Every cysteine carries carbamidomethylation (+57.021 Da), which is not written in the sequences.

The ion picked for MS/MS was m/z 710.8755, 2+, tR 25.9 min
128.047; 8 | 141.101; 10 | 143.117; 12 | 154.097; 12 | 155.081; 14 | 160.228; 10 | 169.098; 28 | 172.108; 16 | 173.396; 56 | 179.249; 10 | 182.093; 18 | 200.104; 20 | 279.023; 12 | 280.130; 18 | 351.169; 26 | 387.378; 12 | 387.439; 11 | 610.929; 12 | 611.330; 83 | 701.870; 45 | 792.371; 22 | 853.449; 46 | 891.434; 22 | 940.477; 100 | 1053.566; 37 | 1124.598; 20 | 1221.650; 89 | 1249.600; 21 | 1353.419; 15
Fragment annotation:
141.101  int. AP-CO
169.098  int. AP
172.108  a2
182.093  b2-H2O
200.104  b2
280.130  b3-NH3
351.169  b4-NH3
611.330  y12^2
701.870  precursor-H2O^2
853.449  y8
940.477  y9
1053.566  y10
1124.598  y11
1221.650  y12
Candidate: QAPALSGQSLYSAK, very likely
Modifications: none; Chemical formula: C62H101N17O21; Calculated mass: 1419.7358 Da; Precursor mass error: +0.5 ppm; Cleavages seen: 5 of 13; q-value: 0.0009; Stretches of unproven order: Q1-A2, G7-K14

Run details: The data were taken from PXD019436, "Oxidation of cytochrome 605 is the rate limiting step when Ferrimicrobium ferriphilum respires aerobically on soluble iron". In terms of species, the sample is from Ferrimicrobium acidiphilum DSM 19497. Sample details: run type: fraction series; strain: DSM 19497; material: cells; fraction: basic reverse phase fraction 01. For digestion, trypsin was used. For these measurements the instrument was Orbitrap Fusion and fragmentation was done by HCD.